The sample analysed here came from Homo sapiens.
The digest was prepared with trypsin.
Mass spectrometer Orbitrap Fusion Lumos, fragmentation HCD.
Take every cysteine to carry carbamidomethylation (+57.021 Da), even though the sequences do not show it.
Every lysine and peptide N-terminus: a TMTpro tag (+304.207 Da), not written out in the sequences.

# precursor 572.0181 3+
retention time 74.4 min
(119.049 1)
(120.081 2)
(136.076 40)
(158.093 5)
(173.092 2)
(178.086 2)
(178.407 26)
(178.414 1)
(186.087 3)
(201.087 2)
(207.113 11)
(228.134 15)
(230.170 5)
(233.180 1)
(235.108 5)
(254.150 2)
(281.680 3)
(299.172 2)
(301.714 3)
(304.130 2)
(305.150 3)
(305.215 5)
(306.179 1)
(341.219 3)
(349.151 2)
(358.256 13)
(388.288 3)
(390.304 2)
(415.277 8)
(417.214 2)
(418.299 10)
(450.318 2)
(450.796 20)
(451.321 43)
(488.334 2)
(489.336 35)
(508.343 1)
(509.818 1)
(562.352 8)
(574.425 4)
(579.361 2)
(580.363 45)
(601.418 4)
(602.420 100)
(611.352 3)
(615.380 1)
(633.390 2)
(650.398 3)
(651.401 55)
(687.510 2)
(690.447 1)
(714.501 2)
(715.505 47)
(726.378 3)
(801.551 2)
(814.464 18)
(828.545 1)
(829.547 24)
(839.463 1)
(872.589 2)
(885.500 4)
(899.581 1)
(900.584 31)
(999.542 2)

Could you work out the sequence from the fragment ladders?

The precursor ion at m/z 572.0181 carries charge 3+, so its neutral mass is 1713.032 Da.

For the y series, read from the C-terminus and start from water plus a proton (19.018):
y1 451.321: +432.303 = K(+304.21)
y2 580.363: +129.042 = E
y3 651.401: +71.038 = A
y4 814.464: +163.063 = Y
y5 885.500: +71.036 = A
y6 999.542: +114.042 = N
Subtract the last y ion from the whole peptide (MH+): 714.50 = an unresolved gap

The b-ion series, read from the N-terminus, with a start of 1.007 (one proton):
b1 418.299: +417.292 = L/I with the terminal +304.21
b2 489.336: +71.037 = A
b3 602.420: +113.084 = L/I
b4 715.505: +113.085 = L/I
b5 829.547: +114.042 = N
b6 900.584: +71.037 = A

The matched peptide is LALLNAYAEK, calculated mass 1713.032 Da. Note that the steps do not separate L from I.

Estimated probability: 0.99
Fragment ions:
- b3, 602.420
- y3, 651.401
- b4, 715.505
- y2, 580.363
- y1, 451.321
- immonium Y, 136.076
- b2, 489.336
- b6, 900.584
- b5, 829.547
- y4, 814.464
- LN internal, 228.134
- AY-CO internal, 207.113
- b1, 418.299
- y2-H2O, 562.352
- AY internal, 235.108
- tag ion, 305.215
- NA-CO internal, 158.093
- a3, 574.425
- y5, 885.500
- y2-H2O²⁺, 281.680
- LLN internal, 341.219
- NA internal, 186.087
- AE-CO internal, 173.092
- y3-H2O, 633.390
- a6, 872.589
- a1, 390.304
- a4, 687.510
- AE internal, 201.087
- NAY internal, 349.151
- a5, 801.551
- LNA internal, 299.172
- y6, 999.542